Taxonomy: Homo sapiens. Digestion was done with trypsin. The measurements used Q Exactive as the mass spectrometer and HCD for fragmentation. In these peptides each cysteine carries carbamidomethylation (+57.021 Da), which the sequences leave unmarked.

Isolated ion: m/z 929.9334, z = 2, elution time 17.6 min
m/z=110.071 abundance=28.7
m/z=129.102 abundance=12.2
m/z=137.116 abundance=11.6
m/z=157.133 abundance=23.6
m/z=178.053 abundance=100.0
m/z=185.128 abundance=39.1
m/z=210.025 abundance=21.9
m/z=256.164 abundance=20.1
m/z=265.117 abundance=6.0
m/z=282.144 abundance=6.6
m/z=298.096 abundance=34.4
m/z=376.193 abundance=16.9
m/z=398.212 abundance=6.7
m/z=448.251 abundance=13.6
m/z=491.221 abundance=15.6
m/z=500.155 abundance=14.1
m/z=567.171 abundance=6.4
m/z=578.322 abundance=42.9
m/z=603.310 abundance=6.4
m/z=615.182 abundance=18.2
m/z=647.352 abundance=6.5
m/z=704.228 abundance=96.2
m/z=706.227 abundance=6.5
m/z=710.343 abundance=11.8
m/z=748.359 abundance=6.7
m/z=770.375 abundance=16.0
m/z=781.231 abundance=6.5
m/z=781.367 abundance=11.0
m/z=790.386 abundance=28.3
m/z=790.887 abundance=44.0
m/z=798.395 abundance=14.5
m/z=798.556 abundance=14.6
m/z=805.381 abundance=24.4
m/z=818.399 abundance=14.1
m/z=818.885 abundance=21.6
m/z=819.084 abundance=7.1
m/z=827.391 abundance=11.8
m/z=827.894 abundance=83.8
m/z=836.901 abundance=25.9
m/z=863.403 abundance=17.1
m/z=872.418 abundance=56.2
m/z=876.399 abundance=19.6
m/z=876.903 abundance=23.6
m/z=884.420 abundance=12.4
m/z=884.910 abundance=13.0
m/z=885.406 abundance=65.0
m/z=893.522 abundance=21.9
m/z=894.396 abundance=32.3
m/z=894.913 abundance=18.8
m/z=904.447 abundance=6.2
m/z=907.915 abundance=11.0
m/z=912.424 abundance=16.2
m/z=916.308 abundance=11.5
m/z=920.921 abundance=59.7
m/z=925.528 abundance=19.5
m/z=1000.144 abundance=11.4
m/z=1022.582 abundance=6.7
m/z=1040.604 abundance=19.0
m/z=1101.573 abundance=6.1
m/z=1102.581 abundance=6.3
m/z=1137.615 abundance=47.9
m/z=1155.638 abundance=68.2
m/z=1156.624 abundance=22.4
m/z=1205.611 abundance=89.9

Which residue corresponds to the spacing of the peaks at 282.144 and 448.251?
The peaks are 166.107 apart, matching arginine (R) with a heavy SILAC label with residue mass 166.109.

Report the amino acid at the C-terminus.
A, alanine.

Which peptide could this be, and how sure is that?
DR(+10.01)R(+10.01)PLLTAPDHCSDDA (very high, 99%)

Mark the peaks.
{"567.171": "y5+", "704.228": "y6+", "916.308": "y8+", "872.418": "y15++", "282.144": "b2+", "448.251": "b3+", "1040.604": "b9+", "1155.638": "b10+", "578.322": "b10++", "770.375": "b13++", "827.894": "b14++", "885.406": "b15++", "863.403": "y15-H2O++", "265.117": "b2-NH3+", "1137.615": "b10-H2O+", "818.885": "b14-H2O++", "876.399": "b15-H2O++", "876.903": "b15-NH3++", "920.921": "p-H2O++", "298.096": "HC internal", "500.155": "DHCS internal", "110.071": "immonium H"}

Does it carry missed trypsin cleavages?
No, none.

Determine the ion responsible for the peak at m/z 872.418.
m/z 872.418 is y15++: the last 15 residues (RRPLLTAPDHCSDDA), charge 2+.

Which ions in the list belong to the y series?
y5, y6, y8 and y15.

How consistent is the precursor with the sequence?
m/z (calc) = 929.9344; error = -1.1 ppm.